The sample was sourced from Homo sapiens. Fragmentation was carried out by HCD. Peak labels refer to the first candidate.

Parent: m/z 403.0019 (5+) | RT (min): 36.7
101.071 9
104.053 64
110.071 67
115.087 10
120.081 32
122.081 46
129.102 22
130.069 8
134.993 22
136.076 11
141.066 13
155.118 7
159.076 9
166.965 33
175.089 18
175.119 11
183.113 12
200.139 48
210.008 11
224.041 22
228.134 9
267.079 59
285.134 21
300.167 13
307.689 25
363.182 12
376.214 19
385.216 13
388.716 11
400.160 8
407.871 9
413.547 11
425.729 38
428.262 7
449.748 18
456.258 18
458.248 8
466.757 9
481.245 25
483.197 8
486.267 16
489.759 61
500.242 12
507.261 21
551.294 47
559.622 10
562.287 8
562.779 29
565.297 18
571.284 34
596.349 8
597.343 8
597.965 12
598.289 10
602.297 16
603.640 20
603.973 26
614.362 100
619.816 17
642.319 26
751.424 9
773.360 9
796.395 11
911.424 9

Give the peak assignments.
{"y5+": 614.362, "y6+ +H": 751.424, "y6++": 376.214, "y7++ +F": 449.748, "y7+++": 300.167, "y8++ +D": 507.261, "y9++ +Q": 571.284, "y10++ +P": 619.816, "y10+++": 413.547, "y14+++": 565.297, "y15+++ +D": 603.640, "b7+": 773.360, "y1-H2O+": 129.102, "y5-H2O+": 596.349, "y9-H2O++": 562.287, "y9-NH3++": 562.779, "a2+": 175.089, "int. FH": 285.134, "int. DIR": 385.216, "int. DFH": 400.160, "int. ADIR": 456.258, "immonium Q": 101.071, "immonium M": 104.053, "immonium H": 110.071, "immonium F": 120.081, "y15+++ iso1": 603.973}

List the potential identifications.
MADIRDAPQDFHPDRVK
Estimated confidence: confident

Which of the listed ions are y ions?
y5, y6, y7, y8, y9, y10, y14 and y15.

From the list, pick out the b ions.
b7.